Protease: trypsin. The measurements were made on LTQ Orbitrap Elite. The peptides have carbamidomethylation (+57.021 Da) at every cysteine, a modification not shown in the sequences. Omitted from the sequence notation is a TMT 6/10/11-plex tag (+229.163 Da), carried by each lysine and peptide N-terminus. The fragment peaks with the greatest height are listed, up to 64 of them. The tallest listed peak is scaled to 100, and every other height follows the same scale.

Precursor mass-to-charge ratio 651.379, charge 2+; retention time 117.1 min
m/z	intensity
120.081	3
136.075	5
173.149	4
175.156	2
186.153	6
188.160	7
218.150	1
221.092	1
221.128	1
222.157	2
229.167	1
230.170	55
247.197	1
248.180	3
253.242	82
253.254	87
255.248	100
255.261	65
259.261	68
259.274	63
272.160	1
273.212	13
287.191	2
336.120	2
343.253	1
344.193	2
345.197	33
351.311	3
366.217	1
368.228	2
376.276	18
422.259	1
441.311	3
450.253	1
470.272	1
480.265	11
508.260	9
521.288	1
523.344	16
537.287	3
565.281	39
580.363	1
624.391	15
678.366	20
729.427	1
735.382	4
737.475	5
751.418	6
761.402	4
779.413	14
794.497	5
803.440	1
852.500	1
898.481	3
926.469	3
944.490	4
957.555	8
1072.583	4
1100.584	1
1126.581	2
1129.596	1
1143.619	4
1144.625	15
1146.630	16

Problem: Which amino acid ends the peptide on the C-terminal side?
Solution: That is lysine (K).

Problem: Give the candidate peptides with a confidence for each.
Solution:
- GYDLTFK (confidence 99%)

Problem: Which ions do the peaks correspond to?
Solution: 120.08: immonium F, 136.08: immonium Y, 230.17: cleaved tag, 287.19: b1, 376.28: y1, 422.26: a2, 450.25: b2, 523.34: y2, 537.29: a3, 565.28: b3, 624.39: y3, 678.37: b4, 737.48: y4, 751.42: a5, 761.40: b5-H2O, 779.41: b5, 852.50: y5